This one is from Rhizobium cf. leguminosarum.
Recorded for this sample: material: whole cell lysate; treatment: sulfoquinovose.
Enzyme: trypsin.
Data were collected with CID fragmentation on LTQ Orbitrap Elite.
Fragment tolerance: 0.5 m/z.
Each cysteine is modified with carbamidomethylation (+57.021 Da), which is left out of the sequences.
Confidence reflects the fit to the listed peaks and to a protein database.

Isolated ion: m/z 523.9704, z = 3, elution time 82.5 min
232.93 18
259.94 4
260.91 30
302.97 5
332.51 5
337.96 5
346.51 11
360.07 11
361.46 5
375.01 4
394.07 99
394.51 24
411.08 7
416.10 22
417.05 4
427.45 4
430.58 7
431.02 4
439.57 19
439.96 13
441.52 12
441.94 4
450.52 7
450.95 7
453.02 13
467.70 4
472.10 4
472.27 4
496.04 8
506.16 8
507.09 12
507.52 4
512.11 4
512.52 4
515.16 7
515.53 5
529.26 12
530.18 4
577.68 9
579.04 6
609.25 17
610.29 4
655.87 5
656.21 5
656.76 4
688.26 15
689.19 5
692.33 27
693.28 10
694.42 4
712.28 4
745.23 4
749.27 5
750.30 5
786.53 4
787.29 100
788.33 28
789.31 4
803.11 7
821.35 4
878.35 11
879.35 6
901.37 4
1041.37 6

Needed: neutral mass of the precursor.
Applying (m/z − 1.00728) × 3 yields 1568.889 Da.

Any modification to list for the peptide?
No, nothing to report.

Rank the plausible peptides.
TGVHIALGEYLGVLK
Est. probability: 99%
Other possibilities: none

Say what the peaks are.
692.33 -> y6 or b7, 416.10 -> y4, 439.57 -> y8 2+ or b9 2+, 529.26 -> y5, 346.51 -> b7 2+ or y6 2+, 878.35 -> b9 or y8, 577.68 -> b11 2+, 1041.37 -> b10, 749.27 -> b8, 655.87 -> b13 2+, 530.18 -> y5 iso1, 417.05 -> y4 iso1, 821.35 -> y7, 712.28 -> b14 2+

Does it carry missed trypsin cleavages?
Missed sites: 0.

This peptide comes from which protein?
FMN reductase (A4U53_29995, A0A179BF78, Rhizobium leguminosarum), residues 137 to 151; it is shared, with other genes numbering 13.